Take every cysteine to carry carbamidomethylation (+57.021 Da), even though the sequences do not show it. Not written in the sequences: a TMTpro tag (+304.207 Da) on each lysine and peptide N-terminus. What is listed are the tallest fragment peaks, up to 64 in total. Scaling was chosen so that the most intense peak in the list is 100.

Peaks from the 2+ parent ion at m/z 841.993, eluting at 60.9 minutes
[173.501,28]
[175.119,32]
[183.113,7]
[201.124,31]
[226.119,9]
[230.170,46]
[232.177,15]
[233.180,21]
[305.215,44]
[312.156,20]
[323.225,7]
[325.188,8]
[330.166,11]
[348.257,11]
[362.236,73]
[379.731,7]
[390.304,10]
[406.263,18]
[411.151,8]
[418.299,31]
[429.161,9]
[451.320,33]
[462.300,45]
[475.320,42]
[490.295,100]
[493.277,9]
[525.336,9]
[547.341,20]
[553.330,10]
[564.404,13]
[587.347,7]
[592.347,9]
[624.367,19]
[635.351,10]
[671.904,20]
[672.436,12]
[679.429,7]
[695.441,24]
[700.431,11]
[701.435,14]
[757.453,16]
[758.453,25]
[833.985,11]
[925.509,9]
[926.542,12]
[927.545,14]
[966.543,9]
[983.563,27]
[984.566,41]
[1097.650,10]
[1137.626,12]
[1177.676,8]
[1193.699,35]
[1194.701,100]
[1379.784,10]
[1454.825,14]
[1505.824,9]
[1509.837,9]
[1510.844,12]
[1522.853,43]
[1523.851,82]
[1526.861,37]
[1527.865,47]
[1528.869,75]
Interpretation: GQPLGPAGVQVSLR [firm]
Theoretical neutral mass: 1681.9800 Da; Explained intensity: 33%; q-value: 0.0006; Protein's organism: Rattus norvegicus; Residues the ladder does not order: P6-A7, V9-L13
Assigned peaks: y1 175.119, internal-GPA 226.119, whole tag 305.215, internal-PAGV 325.188, b1 362.236, y7++ 379.731, a2 462.300, b2 490.295, internal-PLGPAG 493.277, b3 587.347, a4 672.436, b4 700.431, y6 701.435, b5 757.453, y7 758.453, y9 926.542, y9 isotope 927.545, y10-NH3 966.543, y10 983.563, y12 1193.699

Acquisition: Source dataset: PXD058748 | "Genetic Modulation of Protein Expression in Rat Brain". The sample analysed here came from Rattus norvegicus. Sample details: material: whole brain. Digested with trypsin. Instrument and fragmentation method: Orbitrap Fusion, HCD.